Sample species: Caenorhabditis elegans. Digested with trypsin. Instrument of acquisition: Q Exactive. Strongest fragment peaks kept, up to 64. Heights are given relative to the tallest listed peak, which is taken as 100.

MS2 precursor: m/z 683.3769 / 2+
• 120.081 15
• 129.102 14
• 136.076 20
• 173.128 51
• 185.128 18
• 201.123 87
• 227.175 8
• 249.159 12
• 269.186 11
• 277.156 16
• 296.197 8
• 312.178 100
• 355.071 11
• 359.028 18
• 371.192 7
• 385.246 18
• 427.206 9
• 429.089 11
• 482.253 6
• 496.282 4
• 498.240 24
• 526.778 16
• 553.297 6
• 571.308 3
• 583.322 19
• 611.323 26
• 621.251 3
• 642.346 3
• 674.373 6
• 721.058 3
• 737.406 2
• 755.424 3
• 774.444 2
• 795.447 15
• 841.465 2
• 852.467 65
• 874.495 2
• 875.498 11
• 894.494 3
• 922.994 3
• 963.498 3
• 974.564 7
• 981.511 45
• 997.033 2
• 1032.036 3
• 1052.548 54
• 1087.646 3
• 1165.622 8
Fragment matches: 312.178 = y2 +HR; 427.206 = y3 +D; 498.240 = y4 +A; 611.323 = y5 +L; 795.447 = y7 +LA; 852.467 = y8 +G; 981.511 = y9 +E; 1052.548 = y10 +A; 526.778 = y10^2+; 1165.622 = y11 +I; 583.322 = y11^2+; 201.123 = b2 +SL; 385.246 = b4 +IA; 571.308 = b6 +EG; 755.424 = b8 +LA; 963.498 = y9-H2O; 482.253 = y9-H2O^2+; 296.197 = b3-H2O; 553.297 = b6-H2O; 173.128 = a2; 674.373 = precursor-H2O^2+; 185.128 = IA internal; 227.175 = LI internal; 371.192 = IAEG internal
ID: SLIAEGLALADHR
P(correct): 0.99
Could also be: none in contention
PTMs: none | Formula: C59H100N18O19 | Calculated mass: 1364.7412 Da | Error: -1.4 ppm | Share of listed intensity explained: 77% | Cleavages seen: 9 of 12 | From protein: Staphylococcal nuclease domain-containing protein 1 (tsn-1, Q19328) | Taxon: Caenorhabditis elegans | Order not fixed by the main ion series: S1-L2, L7-A8, H12-R13